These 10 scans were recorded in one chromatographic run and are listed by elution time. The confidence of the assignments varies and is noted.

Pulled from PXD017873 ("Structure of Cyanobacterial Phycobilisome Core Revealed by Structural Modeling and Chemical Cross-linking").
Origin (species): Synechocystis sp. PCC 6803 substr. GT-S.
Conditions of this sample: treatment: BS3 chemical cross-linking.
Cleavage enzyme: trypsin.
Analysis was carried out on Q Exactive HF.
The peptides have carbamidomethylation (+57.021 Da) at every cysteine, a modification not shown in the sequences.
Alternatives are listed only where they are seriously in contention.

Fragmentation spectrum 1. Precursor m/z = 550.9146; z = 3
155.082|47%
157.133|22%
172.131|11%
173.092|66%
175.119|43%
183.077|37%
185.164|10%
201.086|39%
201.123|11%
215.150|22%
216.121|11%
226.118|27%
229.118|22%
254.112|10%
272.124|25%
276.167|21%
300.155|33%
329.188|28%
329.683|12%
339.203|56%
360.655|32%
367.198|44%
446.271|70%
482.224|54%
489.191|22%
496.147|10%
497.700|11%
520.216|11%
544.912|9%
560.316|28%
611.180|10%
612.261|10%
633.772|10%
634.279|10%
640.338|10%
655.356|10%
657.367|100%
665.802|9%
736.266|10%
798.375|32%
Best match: EAALDIVNDPNGITR plus an iron(III) ion in place of three protons (+52.911 Da), site not determined (90%)
Fragment matches: 175.119 -> y1; 276.167 -> y2; 446.271 -> y4; 560.316 -> y5; 657.367 -> y6; 329.188 -> y6^2; 633.772 -> y11^2; 201.086 -> b2; 272.124 -> b3; 640.338 -> y6-NH3; 183.077 -> b2-H2O; 254.112 -> b3-H2O; 367.198 -> b4-H2O; 173.092 -> a2; 544.912 -> precursor-H2O^3; 634.279 -> y11^2+i

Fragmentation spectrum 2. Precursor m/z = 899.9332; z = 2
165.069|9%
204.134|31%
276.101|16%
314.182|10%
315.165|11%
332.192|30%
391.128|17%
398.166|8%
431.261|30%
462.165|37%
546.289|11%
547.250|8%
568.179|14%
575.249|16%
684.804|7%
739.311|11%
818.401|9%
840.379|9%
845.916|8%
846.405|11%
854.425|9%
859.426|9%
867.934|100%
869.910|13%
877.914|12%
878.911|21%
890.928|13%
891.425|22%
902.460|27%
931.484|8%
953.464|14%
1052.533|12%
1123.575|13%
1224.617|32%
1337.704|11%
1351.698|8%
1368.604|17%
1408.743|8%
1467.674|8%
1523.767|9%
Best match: M(ox)QDAITAVINSADVQGK + a sodium ion in place of a proton (+21.982 Da) (site open) (90%)
Fragment matches: 204.134 -> y2; 332.192 -> y3; 431.261 -> y4; 840.379 -> y8; 953.464 -> y9; 1052.533 -> y10; 1123.575 -> y11; 1224.617 -> y12; 1337.704 -> y13; 1408.743 -> y14; 1523.767 -> y15; 276.101 -> b2; 391.128 -> b3; 462.165 -> b4; 575.249 -> b5; 846.405 -> b8; 1368.604 -> b13; 1467.674 -> b14; 314.182 -> y3-H2O; 315.165 -> y3-NH3; 398.166 -> b4-CH4SO; 547.250 -> a5; 867.934 -> precursor-CH4SO^2; 890.928 -> precursor-H2O^2; 891.425 -> precursor-NH3^2

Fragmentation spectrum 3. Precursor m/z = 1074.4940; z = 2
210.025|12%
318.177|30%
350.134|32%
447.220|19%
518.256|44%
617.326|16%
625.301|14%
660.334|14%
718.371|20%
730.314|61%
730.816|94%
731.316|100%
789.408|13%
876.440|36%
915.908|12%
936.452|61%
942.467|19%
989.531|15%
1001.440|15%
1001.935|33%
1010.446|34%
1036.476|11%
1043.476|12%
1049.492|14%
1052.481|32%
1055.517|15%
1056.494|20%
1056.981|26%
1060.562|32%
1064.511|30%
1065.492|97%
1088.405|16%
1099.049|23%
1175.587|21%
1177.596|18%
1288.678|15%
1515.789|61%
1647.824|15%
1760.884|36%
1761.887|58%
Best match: unknown

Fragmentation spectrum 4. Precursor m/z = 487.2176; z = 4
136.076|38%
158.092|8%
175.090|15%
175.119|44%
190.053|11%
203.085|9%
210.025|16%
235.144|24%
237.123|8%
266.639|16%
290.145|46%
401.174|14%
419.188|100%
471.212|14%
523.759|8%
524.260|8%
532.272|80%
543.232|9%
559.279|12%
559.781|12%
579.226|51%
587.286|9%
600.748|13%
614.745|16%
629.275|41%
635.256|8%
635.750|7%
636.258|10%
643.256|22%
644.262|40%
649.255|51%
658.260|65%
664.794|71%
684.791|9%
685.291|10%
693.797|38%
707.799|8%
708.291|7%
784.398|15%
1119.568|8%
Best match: YVTYATFTGDASVLEDR and a calcium ion in place of two protons (+37.947 Da), position not fixed by the fragments (40%)
Fragment matches: 175.119 -> y1; 290.145 -> y2; 419.188 -> y3; 532.272 -> y4; 266.639 -> y4^2; 158.092 -> y1-NH3; 401.174 -> y3-H2O; 235.144 -> a2; 136.076 -> immonium Y

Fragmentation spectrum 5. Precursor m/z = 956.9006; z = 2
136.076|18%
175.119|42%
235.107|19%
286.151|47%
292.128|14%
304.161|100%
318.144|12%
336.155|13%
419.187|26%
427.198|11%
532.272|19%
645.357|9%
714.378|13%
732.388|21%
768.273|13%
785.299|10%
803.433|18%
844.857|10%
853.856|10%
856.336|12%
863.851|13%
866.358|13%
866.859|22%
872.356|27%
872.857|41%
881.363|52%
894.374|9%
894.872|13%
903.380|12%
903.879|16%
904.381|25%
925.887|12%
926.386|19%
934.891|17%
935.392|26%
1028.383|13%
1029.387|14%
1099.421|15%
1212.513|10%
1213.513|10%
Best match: YATYAMLAGDASILDER plus an iron(III) ion in place of three protons (+52.911 Da), site not determined (90%)
Fragment matches: 175.119 -> y1; 304.161 -> y2; 419.187 -> y3; 532.272 -> y4; 645.357 -> y5; 732.388 -> y6; 1028.383 -> y9; 1099.421 -> y10; 1212.513 -> y11; 235.107 -> b2; 336.155 -> b3; 286.151 -> y2-H2O; 714.378 -> y6-H2O; 866.358 -> y16-H2O^2; 866.859 -> y16-NH3^2; 318.144 -> b3-H2O; 136.076 -> immonium Y; 1029.387 -> y9+i; 1213.513 -> y11+i

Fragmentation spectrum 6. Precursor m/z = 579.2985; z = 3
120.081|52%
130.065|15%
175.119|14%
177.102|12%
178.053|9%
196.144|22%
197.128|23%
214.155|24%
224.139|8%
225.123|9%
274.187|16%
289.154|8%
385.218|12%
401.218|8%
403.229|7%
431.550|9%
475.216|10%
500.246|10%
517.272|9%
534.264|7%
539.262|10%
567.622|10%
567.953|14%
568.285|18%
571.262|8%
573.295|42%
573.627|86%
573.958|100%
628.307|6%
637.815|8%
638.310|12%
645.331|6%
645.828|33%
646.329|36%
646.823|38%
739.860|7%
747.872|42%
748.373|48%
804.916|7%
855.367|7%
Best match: not identified

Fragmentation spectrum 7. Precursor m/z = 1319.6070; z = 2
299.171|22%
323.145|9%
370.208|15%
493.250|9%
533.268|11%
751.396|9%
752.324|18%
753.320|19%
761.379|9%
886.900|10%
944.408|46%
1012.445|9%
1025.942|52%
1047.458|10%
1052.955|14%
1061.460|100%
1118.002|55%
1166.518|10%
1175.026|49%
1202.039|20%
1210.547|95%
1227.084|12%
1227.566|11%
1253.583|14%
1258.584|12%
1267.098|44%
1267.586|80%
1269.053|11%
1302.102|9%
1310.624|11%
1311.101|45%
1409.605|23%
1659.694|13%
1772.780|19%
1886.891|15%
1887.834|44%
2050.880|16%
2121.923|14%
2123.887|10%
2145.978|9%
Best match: ANHGLSGDARDEAN(deam)SYLDYAINALS (90%)
Modifications: deamidation on N14; Theoretical neutral mass: 2637.1943 Da
Fragment matches: 751.396 -> y7; 1886.891 -> y17; 2145.978 -> y20; 1227.084 -> y23^2; 323.145 -> b3; 493.250 -> b5; 752.324 -> b8; 1409.605 -> b14; 1659.694 -> b16; 1772.780 -> b17; 886.900 -> b17^2; 1887.834 -> b18; 944.408 -> b18^2; 2050.880 -> b19; 1025.942 -> b19^2; 2121.923 -> b20; 1061.460 -> b20^2; 1118.002 -> b21^2; 1175.026 -> b22^2; 1210.547 -> b23^2; 1267.098 -> b24^2; 1052.955 -> b20-NH3^2; 1166.518 -> b22-NH3^2; 1202.039 -> b23-NH3^2; 1258.584 -> b24-NH3^2; 1310.624 -> precursor-H2O^2; 1311.101 -> precursor-NH3^2; 299.171 -> internal-AIN; 370.208 -> internal-AINA

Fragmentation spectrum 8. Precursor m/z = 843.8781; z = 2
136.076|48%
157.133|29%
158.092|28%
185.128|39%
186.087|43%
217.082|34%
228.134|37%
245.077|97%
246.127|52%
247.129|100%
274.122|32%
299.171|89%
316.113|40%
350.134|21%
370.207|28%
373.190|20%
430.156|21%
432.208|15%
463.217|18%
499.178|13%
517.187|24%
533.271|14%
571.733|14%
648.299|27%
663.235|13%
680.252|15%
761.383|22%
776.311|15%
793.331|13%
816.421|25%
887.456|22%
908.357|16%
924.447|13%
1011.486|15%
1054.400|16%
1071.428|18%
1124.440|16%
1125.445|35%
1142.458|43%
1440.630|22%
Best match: DEANSYLDYAINALS(fo) (90%)
Modifications: formylation on S15; Theoretical neutral mass: 1685.7421 Da
Fragment matches: 247.129 -> y2; 432.208 -> y4; 245.077 -> b2; 316.113 -> b3; 430.156 -> b4; 517.187 -> b5; 680.252 -> b6; 793.331 -> b7; 908.357 -> b8; 1071.428 -> b9; 1142.458 -> b10; 1440.630 -> b13; 761.383 -> y7-H2O; 499.178 -> b5-H2O; 776.311 -> b7-NH3; 1054.400 -> b9-NH3; 1125.445 -> b10-NH3; 217.082 -> a2; 157.133 -> internal-AI-CO; 158.092 -> internal-AN-CO; 185.128 -> internal-AI; 186.087 -> internal-AN; 228.134 -> internal-IN; 299.171 -> internal-AIN; 350.134 -> internal-DYA; 370.207 -> internal-AINA; 463.217 -> internal-LDYA; 136.076 -> immonium Y

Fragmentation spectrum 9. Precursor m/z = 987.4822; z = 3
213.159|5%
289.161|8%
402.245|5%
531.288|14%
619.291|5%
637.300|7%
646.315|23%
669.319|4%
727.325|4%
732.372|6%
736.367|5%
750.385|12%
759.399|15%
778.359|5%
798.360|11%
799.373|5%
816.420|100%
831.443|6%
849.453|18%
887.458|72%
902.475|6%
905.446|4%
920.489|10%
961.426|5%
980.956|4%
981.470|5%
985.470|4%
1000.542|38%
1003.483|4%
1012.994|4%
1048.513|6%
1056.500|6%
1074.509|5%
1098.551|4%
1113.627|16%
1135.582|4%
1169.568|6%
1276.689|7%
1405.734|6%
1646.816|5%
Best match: IVTYCLVAGGTGPLDEYLIAGIDEINR with a calcium ion in place of two protons (+37.947 Da); the site is not settled (90%)
Fragment matches: 289.161 -> y2; 402.245 -> y3; 531.288 -> y4; 646.315 -> y5; 759.399 -> y6; 816.420 -> y7; 887.458 -> y8; 1000.542 -> y9; 1113.627 -> y10; 1276.689 -> y11; 1056.500 -> y20^2; 213.159 -> b2; 637.300 -> b5; 750.385 -> b6; 849.453 -> b7; 920.489 -> b8; 1135.582 -> b11; 619.291 -> b5-H2O; 732.372 -> b6-H2O; 831.443 -> b7-H2O; 902.475 -> b8-H2O

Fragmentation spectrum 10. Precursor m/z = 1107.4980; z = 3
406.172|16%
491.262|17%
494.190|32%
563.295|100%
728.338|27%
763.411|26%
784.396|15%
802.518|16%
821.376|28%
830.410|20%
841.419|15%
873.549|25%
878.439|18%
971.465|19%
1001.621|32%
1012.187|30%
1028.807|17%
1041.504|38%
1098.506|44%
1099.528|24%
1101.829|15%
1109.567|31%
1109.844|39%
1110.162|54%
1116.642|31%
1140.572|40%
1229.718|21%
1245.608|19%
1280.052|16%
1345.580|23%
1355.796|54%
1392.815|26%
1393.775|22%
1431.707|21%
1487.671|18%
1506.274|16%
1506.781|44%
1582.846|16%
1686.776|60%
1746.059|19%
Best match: GYQGLIDDLLNSDEYLNNFGYDTVPYQR plus a potassium ion in place of a proton (+37.956 Da), site not determined (40%)
Fragment matches: 563.295 -> y4; 763.411 -> y6; 878.439 -> y7; 1041.504 -> y8; 406.172 -> b4; 728.338 -> y12-H2O^2; 1101.829 -> precursor-NH3^3